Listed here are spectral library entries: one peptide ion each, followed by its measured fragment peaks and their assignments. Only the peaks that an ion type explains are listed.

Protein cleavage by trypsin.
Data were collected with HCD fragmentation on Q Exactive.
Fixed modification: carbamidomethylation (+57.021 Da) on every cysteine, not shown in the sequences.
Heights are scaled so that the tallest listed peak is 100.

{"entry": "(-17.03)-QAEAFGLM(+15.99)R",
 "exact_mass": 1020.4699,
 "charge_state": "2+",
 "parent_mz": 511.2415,
 "msms": [[86.097,100,"immonium L/I"],[492.259,73,"y_4"],[312.119,62,"b_3"],[120.081,44,"immonium F"],[428.261,42,"y_4-CH4SO"],[383.155,37,"b_4"],[639.327,32,"y_5"],[175.119,30,"y_1"],[102.055,27,"immonium E"],[575.332,23,"y_5-CH4SO"],[183.076,22,"b_2"],[84.045,19,"a_1"],[155.081,13,"a_2"],[101.071,11,"immonium Q"],[284.123,11,"a_3"],[320.166,10,"y_5++"],[710.365,10,"y_6"],[322.153,9,"y_2"],[355.162,7,"a_4"],[365.143,6,"b_4-H2O"],[435.237,6,"y_3"],[646.370,6,"y_6-CH4SO"]]}
ID confidence: high

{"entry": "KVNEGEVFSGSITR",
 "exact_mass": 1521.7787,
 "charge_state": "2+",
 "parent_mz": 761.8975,
 "msms": [[1295.623,100,"y_12"],[753.388,70,"precursor-NH3++"],[1052.536,70,"y_10"],[767.405,66,"y_7"],[175.119,45,"y_1"],[866.474,44,"y_8"],[1394.694,38,"y_13"],[620.336,37,"y_6"],[1181.574,33,"y_11"],[752.888,33,"precursor-H2O++"],[657.325,31,"b_6"],[471.259,21,"b_4"],[120.081,20,"immonium F"],[756.382,19,"b_7"],[216.097,18,"internal-NE-CO"],[201.123,18,"internal-SI"],[228.170,18,"b_2"],[995.515,17,"y_9"],[533.301,15,"y_5"],[244.092,15,"internal-NE"],[325.187,14,"b_3-NH3"],[454.230,13,"b_4-NH3"],[648.317,11,"y_12++"],[1278.602,11,"y_12-NH3"],[334.175,11,"internal-VFS"],[430.156,11,"internal-NEGE"]]}
ID confidence: high

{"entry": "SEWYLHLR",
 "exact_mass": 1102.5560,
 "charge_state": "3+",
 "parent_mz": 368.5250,
 "msms": [[435.734,100,"y_6-NH3++"],[86.097,97,"immonium L/I"],[189.087,96,"a_2"],[538.345,70,"y_4"],[159.091,68,"immonium W"],[425.261,53,"y_3"],[701.408,46,"y_5"],[175.119,42,"y_1"],[136.076,32,"immonium Y"],[217.082,28,"b_2"],[288.202,25,"y_2"],[351.207,22,"y_5++"],[110.071,18,"immonium H"],[213.135,16,"y_3++"],[444.246,15,"y_6++"],[499.763,13,"y_7-H2O++"],[102.055,12,"immonium E"],[269.676,11,"y_4++"],[84.045,10,"immonium E-H2O"],[271.176,7,"y_2-NH3"],[251.150,7,"internal-LH"]]}
ID confidence: high

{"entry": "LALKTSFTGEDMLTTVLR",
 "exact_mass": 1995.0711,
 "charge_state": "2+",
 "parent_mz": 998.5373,
 "msms": [[1135.586,100,"y_10 iso1"],[1134.583,89,"y_10"],[1236.632,72,"y_11 iso1"],[1235.631,68,"y_11"],[589.367,67,"y_5"],[318.145,67,"internal-TSF-H2O"],[175.119,64,"y_1"],[948.520,60,"y_8"],[1571.784,47,"y_14 iso1"],[1570.776,42,"y_14"],[702.450,41,"y_6"],[692.354,34,"y_12++ iso1"],[488.320,32,"y_4"],[288.203,32,"y_2"],[437.202,30,"internal-TSFT"],[833.498,30,"y_7"],[1077.562,27,"y_9"],[691.854,21,"y_12++"],[387.270,18,"y_3"],[336.155,17,"internal-TSF"],[683.850,17,"y_12-NH3++ iso1"],[683.343,16,"y_12-NH3++"],[776.892,14,"y_14-H2O++"]]}
ID confidence: fairly high

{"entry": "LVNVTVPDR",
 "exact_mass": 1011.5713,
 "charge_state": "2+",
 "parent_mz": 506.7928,
 "msms": [[86.097,100,"immonium L/I"],[72.081,57,"immonium V"],[185.165,53,"a_2"],[587.314,47,"y_5"],[800.423,42,"y_7"],[175.119,26,"y_1"],[213.160,23,"b_2"],[186.123,21,"internal-VN-CO"],[327.202,20,"b_3"],[387.198,14,"y_3"],[686.383,13,"y_6"],[173.129,13,"internal-VT-CO"],[214.118,11,"internal-VN"],[74.061,9,"immonium T"],[486.268,8,"y_4"],[201.123,8,"internal-VT"],[450.246,7,"y_8++"],[88.040,5,"immonium D"],[426.270,5,"b_4"],[183.113,4,"internal-VT-H2O"],[87.056,4,"immonium N"]]}
ID confidence: high

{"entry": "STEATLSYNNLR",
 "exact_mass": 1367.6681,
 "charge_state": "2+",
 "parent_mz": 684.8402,
 "msms": [[766.383,100,"y_6"],[879.467,53,"y_7"],[980.515,51,"y_8"],[300.118,37,"b_3-H2O"],[175.119,35,"y_1"],[679.351,34,"y_5"],[268.165,34,"internal-ATL-H2O"],[171.076,32,"b_2-H2O"],[1051.549,27,"y_9"],[189.087,27,"b_2"],[136.076,22,"immonium Y"],[318.129,19,"b_3"],[161.092,17,"a_2"],[102.055,17,"immonium E"],[516.289,16,"y_4"],[389.166,14,"b_4"],[1180.593,13,"y_10"],[286.176,12,"internal-ATL"],[284.124,11,"internal-TEA-H2O"],[371.154,9,"b_4-H2O"],[302.132,9,"internal-TEA"]]}
ID confidence: high